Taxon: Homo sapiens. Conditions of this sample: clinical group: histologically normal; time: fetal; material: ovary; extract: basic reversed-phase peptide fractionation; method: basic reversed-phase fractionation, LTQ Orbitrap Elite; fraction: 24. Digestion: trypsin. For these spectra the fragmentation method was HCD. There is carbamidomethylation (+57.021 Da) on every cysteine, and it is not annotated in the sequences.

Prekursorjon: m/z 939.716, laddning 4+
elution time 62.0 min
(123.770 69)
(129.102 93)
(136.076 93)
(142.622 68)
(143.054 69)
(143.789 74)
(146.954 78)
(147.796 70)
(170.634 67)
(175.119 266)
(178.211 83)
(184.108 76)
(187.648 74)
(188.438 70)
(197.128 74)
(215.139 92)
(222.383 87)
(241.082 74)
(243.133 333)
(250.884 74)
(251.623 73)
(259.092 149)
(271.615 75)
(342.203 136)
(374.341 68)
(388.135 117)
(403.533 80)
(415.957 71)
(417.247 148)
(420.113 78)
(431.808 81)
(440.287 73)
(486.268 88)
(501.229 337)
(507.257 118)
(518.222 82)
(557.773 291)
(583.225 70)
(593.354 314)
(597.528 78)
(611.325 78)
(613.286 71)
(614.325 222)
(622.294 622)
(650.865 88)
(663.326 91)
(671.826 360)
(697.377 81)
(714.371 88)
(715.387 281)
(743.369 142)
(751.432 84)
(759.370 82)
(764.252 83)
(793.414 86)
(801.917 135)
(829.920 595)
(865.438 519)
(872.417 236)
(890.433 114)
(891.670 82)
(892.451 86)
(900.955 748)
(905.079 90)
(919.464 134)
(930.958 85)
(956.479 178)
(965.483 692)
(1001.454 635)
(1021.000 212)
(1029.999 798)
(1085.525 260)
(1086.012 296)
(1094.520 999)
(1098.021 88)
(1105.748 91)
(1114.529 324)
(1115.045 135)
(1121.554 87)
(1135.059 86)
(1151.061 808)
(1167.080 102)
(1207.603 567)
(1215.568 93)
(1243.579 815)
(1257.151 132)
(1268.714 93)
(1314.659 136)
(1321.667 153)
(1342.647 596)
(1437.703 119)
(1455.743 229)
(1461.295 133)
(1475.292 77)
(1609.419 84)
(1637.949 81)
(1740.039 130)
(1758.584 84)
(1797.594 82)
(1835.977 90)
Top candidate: TRDIQEEELEVLLEEEAAGGDEDREKEILIER (0.99)
Mods: none
Chemical formula: C157H259N43O63
Monoisotopic mass: 3754.8385 Da
Cleavages seen: 20 of 31
Protein: Unconventional myosin-IXb (MYO9B, Q13459)
Species: Homo sapiens
Neutral mass: 3754.835 Da
Fragment matches: {"y1": 175.119, "internal-EL-CO": 215.139, "internal-EE-H2O": 241.082, "internal-EL": 243.133, "internal-EE": 259.092, "internal-LEV": 342.203, "internal-EEE": 388.135, "y3": 417.247, "b4": 486.268, "b8++": 501.229, "b9++": 557.773, "y9++": 593.354, "b10-H2O++": 613.286, "b5": 614.325, "b10++": 622.294, "y10++": 650.865, "b11++": 671.826, "y11++": 715.387, "b6": 743.369, "y14++": 829.920, "y15++": 865.438, "b7": 872.417, "y16-NH3++": 892.451, "y16++": 900.955, "y17-H2O++": 956.479, "y17++": 965.483, "b8": 1001.454, "y18-H2O++": 1021.000, "y18++": 1029.999, "y19-H2O++": 1085.525, "y19-NH3++": 1086.012, "y19++": 1094.520, "b20-NH3++": 1098.021, "b9": 1114.529, "y20++": 1151.061, "y21++": 1207.603, "b10": 1243.579, "y22++": 1257.151, "a11": 1314.659, "y23++": 1321.667, "b11": 1342.647, "b12": 1455.743}